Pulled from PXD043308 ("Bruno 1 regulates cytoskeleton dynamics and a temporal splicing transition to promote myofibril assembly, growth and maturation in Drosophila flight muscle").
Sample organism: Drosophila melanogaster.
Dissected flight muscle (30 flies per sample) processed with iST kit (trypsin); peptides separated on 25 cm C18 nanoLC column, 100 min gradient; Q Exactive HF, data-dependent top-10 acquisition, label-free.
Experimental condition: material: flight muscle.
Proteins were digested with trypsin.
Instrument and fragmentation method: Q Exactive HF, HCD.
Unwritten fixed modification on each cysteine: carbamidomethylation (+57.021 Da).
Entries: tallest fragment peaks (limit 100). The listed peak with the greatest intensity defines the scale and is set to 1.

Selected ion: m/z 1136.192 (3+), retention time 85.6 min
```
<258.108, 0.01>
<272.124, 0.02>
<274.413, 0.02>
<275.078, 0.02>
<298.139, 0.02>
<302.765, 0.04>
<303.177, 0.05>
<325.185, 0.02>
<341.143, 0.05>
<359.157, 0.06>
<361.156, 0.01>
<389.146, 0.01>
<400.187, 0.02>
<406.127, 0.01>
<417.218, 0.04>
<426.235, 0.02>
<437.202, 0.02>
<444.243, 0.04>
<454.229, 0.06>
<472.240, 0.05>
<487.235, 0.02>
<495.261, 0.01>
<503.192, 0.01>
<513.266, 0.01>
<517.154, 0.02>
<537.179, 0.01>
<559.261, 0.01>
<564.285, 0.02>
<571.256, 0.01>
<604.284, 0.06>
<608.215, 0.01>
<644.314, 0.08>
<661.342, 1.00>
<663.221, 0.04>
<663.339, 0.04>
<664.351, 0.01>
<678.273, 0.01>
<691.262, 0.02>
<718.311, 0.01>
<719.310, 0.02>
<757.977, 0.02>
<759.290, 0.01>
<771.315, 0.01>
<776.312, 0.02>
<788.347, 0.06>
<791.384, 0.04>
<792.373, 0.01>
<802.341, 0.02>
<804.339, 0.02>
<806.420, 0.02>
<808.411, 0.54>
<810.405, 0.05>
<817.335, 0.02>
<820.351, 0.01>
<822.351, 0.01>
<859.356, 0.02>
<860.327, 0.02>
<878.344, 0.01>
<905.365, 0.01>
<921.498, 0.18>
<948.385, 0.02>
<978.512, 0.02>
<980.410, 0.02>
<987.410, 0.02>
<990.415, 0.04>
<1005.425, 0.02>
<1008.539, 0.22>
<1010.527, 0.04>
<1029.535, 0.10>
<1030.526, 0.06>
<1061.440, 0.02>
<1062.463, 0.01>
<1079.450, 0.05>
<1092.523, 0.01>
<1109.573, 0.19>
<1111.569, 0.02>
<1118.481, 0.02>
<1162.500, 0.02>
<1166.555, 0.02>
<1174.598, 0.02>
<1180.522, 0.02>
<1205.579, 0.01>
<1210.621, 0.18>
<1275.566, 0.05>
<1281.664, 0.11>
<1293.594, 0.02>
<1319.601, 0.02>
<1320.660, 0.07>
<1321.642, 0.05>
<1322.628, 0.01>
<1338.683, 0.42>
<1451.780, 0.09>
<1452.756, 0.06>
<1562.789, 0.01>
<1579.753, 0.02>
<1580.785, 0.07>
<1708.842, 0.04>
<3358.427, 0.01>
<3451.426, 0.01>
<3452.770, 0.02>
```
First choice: GVDSISCTGMATICNMGAEIGATTSLFPFNQR
Est. probability: 0.99
Mods: only the fixed ones; Share of listed intensity explained: 75%; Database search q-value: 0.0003; Source protein: Aconitate hydratase, mitochondrial (mAcon1, Q9VIE8); Position in protein: 278-309; Measured neutral mass: 3405.554 Da
Assigned peaks:
int. GAE	258.108
b3	272.124
int. CN	275.078
y2	303.177
b4-18	341.143
b4	359.157
int. ISC	361.156
int. MGAE	389.146
y3-17	400.187
y3	417.218
a5	444.243
b5-18	454.229
b5	472.240
b6	559.261
y4	564.285
y5-17	644.314
y5	661.342
b7	719.310
y6-17	791.384
b8-18	802.341
y6	808.411
b8	820.351
b9-18	859.356
y7	921.498
b10-18	990.415
y8	1008.539
b11-18	1061.440
b11	1079.450
y9	1109.573
b12-18	1162.500
y10	1210.621
b13-18	1275.566
y11	1281.664
b13	1293.594
y12-18	1320.660
y12-17	1321.642
y12	1338.683
y13	1451.780
y14-18	1562.789
y14	1580.785
y16	1708.842